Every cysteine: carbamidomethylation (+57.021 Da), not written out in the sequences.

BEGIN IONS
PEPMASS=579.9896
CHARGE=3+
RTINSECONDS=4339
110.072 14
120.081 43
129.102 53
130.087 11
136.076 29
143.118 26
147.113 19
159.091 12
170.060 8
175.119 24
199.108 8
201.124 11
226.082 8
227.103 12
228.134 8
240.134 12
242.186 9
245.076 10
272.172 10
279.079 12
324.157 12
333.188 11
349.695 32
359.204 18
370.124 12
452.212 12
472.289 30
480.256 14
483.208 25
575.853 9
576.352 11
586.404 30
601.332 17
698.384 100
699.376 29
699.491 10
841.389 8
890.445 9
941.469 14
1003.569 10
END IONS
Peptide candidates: {"QKGIIGSLNEPELSPR": "90%"}
Modified residues: none
Monoisotopic mass: 1736.9421 Da
Mass error: +2.8 ppm
Intensity explained: 45%
Bond coverage: 7 of 15
Protein match: Transferrin-like domain-containing protein (GEV33_008718, A0A8J6LC27)
Order taken from the database: Q1-L8, N9-E10
Peak identities:
175.119 → y1
272.172 → y2
359.204 → y3
472.289 → y4
601.332 → y5
698.384 → y6
349.695 → y6(2+)
941.469 → y8
228.134 → y4-NH3(2+)
240.134 → b2-NH3
120.081 → b2-H2O(2+)
199.108 → EP-CO internal
201.124 → SL internal
227.103 → EP internal

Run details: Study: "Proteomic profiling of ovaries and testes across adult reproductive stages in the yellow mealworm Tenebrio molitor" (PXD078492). Sample: Tenebrio molitor. Cleaved with trypsin. Recorded with HCD fragmentation (instrument: Q Exactive HF).